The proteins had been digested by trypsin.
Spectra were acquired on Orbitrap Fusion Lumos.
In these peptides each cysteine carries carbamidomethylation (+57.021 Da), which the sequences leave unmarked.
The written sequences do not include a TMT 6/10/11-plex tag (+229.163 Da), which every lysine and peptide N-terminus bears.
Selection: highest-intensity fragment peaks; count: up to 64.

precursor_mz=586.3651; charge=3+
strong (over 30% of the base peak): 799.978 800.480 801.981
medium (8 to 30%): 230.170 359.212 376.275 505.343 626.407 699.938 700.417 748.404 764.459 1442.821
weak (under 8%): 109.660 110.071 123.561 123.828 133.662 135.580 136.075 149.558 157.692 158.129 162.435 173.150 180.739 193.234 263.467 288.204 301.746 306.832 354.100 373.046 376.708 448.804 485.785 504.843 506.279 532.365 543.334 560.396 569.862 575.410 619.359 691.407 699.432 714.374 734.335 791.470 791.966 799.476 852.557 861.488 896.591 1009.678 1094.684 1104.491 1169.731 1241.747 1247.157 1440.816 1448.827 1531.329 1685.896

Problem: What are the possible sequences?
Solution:
1) EFLEIYKK - 99%

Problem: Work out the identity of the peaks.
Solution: 230.170: intact tag; 376.275: y1; 699.938: y7^2; 626.407: y6^2; 505.343: y4^2; 748.404: b4; 359.212: b1; 506.279: b2; 691.407: b7^2; 861.488: b5; 569.862: y5^2; 619.359: b3; 896.591: y3; 448.804: y3^2; 1009.678: y4; 136.075: immonium Y

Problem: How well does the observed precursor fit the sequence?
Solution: We calculate m/z 586.3654, so the error is -0.5 ppm.

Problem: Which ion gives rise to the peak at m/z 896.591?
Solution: That peak, m/z 896.591, is y3: the last 3 residues (YKK), charge 1+.

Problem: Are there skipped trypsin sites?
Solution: Cleavage did not occur after K7; the total is 1.